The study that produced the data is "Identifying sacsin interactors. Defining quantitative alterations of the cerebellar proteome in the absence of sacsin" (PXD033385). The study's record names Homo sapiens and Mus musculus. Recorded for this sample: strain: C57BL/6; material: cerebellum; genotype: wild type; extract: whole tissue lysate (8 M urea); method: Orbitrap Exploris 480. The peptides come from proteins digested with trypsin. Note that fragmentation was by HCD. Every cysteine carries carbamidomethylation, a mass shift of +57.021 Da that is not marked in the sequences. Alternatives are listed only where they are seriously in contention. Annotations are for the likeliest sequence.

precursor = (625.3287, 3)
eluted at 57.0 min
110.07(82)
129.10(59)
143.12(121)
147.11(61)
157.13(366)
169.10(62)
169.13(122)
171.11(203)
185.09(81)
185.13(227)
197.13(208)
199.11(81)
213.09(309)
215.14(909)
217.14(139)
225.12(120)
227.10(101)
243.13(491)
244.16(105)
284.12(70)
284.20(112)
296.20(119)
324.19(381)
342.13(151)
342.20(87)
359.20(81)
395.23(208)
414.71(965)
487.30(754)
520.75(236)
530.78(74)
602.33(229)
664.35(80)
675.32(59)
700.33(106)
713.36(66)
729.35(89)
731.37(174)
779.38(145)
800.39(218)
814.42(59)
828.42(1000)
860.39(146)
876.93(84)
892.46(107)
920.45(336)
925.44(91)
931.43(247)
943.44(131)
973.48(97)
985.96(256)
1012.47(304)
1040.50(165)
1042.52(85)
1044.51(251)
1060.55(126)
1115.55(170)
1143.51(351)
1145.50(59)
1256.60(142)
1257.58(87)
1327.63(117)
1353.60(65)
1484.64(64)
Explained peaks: {"a2+": 157.13, "b2+": 185.13, "y7+": 779.38, "y10+": 1060.55, "y8+": 892.46, "y6+": 664.35, "y10++": 530.78, "y1+": 147.11, "y1-H2O+": 129.10, "b8+": 814.42}
Best hit: LASVLNTDPALDSELTSK
Match probability: 0.90
PTMs: none
Monoisotopic mass: 1872.9680 Da
Neutral mass: 1872.964 Da